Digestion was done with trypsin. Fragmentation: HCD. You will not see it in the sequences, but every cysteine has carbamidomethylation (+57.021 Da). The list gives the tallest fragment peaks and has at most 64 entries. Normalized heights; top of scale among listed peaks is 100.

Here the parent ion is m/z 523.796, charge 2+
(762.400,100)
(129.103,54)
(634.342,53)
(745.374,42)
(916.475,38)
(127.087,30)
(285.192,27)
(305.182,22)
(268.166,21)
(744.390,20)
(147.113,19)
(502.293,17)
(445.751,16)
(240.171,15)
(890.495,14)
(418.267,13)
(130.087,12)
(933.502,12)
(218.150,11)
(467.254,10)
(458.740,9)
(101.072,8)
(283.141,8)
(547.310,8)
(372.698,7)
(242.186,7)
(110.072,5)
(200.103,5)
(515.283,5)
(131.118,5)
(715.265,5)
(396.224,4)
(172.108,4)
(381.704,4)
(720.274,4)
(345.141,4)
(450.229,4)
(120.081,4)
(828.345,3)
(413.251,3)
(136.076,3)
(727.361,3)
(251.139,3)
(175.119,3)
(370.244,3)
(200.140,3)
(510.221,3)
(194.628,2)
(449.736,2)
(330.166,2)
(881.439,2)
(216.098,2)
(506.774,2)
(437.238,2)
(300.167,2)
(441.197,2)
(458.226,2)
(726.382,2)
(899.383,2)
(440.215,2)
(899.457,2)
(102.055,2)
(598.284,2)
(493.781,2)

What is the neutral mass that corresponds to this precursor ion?
Computed: 1045.577 Da. Method: (m/z − 1.00728) × 2.

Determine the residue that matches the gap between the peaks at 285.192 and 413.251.
For a gap of 128.059, the match is glutamine (Q), with residue mass 128.059.

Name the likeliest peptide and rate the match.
{"(carb)-IKQSELSAK": 0.98}

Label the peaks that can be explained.
101.072 imm. Q, 102.055 imm. E, 129.103 a1, 130.087 y1-NH3, 147.113 y1, 200.140 y2-H2O, 216.098 internal QS, 218.150 y2, 268.166 b2-NH3, 285.192 b2, 305.182 y3, 330.166 internal SEL, 345.141 internal QSE, 372.698 y7-H2O^2, 381.704 y7^2, 396.224 b3-NH3, 413.251 b3, 418.267 y4, 437.238 y8-NH3^2, 445.751 y8^2, 458.226 internal QSEL, 515.283 parent-NH3^2, 547.310 y5, 634.342 y6, 744.390 y7-H2O, 745.374 y7-NH3, 762.400 y7, 890.495 y8

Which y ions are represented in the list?
y1, y2, y3, y4, y5, y6, y7 and y8.

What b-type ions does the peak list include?
b2 and b3.

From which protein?
Apolipoprotein C-I (APOC1, P02654), residues 55 to 63.

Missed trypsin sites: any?
The sequence shows 1: after K2.